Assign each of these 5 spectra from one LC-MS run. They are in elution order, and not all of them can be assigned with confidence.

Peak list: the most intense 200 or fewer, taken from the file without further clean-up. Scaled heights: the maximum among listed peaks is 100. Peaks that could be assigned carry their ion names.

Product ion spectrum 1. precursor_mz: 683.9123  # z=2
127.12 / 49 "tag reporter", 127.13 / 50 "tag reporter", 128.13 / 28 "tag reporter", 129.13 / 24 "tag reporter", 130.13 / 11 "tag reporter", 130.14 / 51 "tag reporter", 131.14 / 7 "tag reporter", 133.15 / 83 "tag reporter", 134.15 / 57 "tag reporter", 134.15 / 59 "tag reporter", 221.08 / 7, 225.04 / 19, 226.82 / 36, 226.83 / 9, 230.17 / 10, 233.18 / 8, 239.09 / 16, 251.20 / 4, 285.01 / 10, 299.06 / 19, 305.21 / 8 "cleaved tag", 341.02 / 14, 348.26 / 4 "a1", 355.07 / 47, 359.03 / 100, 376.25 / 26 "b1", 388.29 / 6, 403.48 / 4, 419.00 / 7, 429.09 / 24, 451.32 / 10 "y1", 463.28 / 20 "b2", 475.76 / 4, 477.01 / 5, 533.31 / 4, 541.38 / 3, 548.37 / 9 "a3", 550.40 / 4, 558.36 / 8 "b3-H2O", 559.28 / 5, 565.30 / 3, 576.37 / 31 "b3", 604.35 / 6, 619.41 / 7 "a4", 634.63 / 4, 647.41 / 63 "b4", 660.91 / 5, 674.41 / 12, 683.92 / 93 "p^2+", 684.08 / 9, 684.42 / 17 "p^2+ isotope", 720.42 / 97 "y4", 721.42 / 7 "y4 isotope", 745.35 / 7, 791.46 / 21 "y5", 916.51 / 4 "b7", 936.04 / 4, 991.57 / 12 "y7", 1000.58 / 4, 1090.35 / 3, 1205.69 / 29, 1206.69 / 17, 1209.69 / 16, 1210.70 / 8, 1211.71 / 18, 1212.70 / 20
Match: [+304.2071]-ASLAPGS[+27.9949]K[+304.2071]
Est. probability: 85%
Modified residues: a TMTpro tag on the N-terminus, formylation on S7 and a TMTpro tag on K8; Formula: C48[13C]14H105N11[15N]4O18; Precursor mass error: -0.9 ppm; Neutral mass: 1365.810 Da; Residues whose order the peaks leave open: P5-S7

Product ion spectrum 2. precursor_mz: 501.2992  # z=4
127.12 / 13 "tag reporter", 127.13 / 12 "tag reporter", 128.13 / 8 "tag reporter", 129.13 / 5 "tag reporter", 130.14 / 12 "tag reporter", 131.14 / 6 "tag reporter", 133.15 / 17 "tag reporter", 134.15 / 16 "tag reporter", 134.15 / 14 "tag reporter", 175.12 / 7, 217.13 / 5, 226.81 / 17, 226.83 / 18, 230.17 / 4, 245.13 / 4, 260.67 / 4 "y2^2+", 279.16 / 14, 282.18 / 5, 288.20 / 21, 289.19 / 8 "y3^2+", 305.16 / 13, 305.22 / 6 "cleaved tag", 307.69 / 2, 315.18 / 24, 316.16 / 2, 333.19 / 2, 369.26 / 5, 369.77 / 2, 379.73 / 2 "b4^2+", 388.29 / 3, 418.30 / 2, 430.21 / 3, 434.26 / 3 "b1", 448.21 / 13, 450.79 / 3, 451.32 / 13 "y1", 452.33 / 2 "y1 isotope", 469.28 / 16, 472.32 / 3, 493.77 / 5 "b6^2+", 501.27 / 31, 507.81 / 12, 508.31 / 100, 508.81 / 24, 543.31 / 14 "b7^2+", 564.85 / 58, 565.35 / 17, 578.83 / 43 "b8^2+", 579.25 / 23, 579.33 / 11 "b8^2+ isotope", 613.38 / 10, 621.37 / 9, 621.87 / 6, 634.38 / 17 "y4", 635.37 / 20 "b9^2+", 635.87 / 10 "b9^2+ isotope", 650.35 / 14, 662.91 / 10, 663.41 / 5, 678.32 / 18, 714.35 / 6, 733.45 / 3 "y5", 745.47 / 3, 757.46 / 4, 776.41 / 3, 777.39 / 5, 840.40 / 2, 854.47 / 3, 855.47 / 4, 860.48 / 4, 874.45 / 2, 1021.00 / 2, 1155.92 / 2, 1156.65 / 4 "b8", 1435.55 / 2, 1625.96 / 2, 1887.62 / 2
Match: [+304.2071]-EPARPMVAIVGGS[-18.0106]K[+304.2071]
Est. probability: 90%
Modified residues: a TMTpro tag on the N-terminus, dehydration on S13 and a TMTpro tag on K14; Formula: C77[13C]14H154N20[15N]4O23S; Precursor mass error: -0.7 ppm; Neutral mass: 2001.168 Da; Residues whose order the peaks leave open: P2-R4, P5-M6

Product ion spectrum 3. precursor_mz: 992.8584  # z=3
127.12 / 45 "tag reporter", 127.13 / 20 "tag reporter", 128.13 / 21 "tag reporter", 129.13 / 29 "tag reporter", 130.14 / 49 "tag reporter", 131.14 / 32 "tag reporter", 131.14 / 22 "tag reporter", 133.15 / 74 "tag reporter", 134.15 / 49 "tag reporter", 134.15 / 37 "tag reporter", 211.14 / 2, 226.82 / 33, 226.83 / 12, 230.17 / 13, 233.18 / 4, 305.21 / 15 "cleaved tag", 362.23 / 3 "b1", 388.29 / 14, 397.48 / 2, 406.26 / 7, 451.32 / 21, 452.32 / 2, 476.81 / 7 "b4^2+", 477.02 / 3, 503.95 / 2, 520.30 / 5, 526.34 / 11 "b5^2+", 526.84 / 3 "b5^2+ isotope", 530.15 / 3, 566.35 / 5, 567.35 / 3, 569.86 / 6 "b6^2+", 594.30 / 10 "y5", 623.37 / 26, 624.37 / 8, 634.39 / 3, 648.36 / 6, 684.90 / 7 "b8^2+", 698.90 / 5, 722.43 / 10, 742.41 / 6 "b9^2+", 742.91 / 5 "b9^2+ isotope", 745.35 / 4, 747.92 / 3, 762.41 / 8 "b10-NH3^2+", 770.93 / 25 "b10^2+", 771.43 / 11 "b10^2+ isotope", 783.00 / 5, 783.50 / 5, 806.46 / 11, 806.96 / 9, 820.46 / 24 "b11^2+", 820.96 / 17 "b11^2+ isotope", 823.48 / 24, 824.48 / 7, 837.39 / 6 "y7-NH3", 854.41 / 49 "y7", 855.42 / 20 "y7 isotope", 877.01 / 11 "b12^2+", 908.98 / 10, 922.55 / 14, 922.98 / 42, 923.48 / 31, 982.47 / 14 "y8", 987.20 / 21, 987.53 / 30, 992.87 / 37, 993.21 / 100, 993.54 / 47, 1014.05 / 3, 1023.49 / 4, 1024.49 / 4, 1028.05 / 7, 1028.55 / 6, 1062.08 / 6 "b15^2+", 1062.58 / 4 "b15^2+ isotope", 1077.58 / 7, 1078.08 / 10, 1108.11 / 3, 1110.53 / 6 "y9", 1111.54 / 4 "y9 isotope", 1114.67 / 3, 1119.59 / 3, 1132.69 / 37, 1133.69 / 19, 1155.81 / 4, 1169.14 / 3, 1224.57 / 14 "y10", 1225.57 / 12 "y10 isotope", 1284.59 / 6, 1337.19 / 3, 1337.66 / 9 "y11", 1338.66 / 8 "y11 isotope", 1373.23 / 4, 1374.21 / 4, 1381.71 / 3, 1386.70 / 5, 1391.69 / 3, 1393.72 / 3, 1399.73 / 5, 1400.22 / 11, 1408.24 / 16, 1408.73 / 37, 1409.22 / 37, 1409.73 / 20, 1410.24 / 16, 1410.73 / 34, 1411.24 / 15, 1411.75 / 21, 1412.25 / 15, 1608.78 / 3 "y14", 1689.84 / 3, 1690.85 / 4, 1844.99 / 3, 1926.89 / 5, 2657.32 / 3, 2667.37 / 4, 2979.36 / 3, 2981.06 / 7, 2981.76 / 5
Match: [+304.2071]-GK[+304.2071]GTVSTES[+27.9949]GVLNQQPYGFNTR
Est. probability: 85%
Modified residues: a TMTpro tag on the N-terminus, a TMTpro tag on K2 and formylation on S9; Formula: C117[13C]14H208N32[15N]4O42; Precursor mass error: -2.2 ppm; Neutral mass: 2975.553 Da; Residues whose order the peaks leave open: K2-T4, T7-E8, P16-Y17, G18-R22

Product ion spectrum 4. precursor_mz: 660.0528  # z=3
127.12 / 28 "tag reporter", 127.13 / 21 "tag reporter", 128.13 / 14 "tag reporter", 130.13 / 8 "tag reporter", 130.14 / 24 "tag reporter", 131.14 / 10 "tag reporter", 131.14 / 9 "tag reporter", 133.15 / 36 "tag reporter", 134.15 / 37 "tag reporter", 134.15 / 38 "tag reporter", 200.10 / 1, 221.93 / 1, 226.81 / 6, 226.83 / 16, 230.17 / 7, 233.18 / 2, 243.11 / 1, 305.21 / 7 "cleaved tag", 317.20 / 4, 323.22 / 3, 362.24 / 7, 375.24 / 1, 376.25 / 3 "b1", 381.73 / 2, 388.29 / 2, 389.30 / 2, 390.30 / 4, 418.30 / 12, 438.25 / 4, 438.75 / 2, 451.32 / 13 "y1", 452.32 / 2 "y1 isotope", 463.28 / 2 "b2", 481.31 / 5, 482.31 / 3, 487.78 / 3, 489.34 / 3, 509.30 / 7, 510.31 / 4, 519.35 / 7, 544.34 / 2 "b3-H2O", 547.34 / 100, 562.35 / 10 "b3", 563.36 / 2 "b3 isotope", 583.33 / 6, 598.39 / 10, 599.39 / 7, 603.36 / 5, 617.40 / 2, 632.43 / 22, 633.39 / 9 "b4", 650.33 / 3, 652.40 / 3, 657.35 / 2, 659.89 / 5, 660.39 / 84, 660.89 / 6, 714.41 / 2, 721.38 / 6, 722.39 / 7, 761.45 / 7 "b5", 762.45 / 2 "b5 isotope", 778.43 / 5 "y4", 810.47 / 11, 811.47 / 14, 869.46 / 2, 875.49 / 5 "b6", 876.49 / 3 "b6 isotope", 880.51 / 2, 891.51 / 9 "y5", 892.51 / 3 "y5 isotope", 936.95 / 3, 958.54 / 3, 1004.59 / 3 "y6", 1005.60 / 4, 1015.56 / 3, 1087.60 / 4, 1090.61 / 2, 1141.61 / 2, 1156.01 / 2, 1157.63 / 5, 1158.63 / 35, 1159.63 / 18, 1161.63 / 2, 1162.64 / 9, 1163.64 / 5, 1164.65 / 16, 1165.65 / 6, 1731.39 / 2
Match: [+304.2071]-ASVAQNVILN[-17.0265]ETK[+304.2071]
Est. probability: 40%
Neutral mass: 1977.137 Da

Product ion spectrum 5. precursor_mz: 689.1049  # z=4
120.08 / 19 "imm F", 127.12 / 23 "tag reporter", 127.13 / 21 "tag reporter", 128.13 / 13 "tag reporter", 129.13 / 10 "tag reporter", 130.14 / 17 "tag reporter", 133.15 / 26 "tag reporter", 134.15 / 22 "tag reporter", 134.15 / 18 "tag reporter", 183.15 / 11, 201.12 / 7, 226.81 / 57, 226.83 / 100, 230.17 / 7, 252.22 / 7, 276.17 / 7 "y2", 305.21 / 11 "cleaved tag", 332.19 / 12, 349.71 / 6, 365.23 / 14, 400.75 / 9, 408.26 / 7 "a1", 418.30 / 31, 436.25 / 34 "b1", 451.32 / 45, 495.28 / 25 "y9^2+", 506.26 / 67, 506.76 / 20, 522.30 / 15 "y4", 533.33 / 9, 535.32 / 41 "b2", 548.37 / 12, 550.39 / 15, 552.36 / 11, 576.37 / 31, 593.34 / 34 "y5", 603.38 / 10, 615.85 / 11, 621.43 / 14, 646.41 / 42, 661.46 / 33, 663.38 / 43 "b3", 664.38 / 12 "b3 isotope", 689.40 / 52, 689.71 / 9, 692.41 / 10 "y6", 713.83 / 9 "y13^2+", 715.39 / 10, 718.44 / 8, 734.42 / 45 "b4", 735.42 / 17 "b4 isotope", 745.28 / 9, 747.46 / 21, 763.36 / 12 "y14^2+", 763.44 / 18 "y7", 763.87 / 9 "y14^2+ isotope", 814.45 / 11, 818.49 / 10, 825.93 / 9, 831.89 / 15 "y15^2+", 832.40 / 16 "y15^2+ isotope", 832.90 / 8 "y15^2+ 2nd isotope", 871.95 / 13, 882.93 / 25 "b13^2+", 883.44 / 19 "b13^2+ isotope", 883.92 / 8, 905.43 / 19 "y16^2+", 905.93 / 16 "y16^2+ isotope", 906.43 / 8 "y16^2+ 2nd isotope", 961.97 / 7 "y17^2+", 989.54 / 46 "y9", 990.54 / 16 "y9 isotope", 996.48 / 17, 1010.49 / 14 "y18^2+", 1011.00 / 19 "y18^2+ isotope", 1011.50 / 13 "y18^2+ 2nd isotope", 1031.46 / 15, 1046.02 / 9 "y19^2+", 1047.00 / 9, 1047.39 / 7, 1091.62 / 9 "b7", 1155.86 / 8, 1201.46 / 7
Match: [+304.2071]-MVQAPIFHVNADDPEAVAFVTR plus a sodium ion in place of a proton (+21.982 Da), site not determined
Est. probability: 90%
Neutral mass: 2752.390 Da

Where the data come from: Protein digestion was performed with trypsin. Instrument: Orbitrap Fusion Lumos.